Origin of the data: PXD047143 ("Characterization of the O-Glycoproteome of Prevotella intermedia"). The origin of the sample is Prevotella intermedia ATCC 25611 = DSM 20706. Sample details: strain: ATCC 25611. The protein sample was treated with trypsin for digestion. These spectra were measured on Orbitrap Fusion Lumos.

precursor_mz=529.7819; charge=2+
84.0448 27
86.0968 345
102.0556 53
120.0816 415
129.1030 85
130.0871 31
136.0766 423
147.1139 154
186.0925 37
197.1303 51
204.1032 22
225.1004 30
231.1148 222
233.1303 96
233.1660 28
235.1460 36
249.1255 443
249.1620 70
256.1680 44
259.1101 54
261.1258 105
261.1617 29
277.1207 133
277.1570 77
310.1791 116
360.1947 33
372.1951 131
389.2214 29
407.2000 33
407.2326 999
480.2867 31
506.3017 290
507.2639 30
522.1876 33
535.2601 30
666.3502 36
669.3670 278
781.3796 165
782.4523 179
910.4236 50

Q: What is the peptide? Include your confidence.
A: EFLYVPYK (confidence 0.99)

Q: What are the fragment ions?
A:
147.11 → y1
310.18 → y2
407.23 → y3
506.30 → y4
669.37 → y5
782.45 → y6
277.12 → b2
129.10 → y1-H2O
130.09 → y1-NH3
389.22 → y3-H2O
259.11 → b2-H2O
372.20 → b3-H2O
535.26 → b4-H2O
102.06 → a1
249.13 → a2
197.13 → int(VP)
233.13 → int(PY-CO)
233.17 → int(FL-CO)
249.16 → int(LY-CO)
261.13 → int(PY)
261.16 → int(FL)
277.16 → int(LY)
360.19 → int(YVP)
84.04 → E-H2O immonium
86.10 → L/I immonium
120.08 → F immonium
136.08 → Y immonium

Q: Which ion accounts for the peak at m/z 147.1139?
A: At m/z 147.1139: y1, corresponding to the last residue (K), charge 1+.

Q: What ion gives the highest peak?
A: The peak at m/z 407.2326 is assigned to y3, which represents the last 3 residues (PYK), charge 1+.

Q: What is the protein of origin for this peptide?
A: T9SS C-terminal target domain-containing protein (CUB97_06190, A0A2M8M9F7), residues 1066 to 1073; the same sequence is also encoded elsewhere (other genes: 6).

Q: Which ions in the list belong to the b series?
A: b2.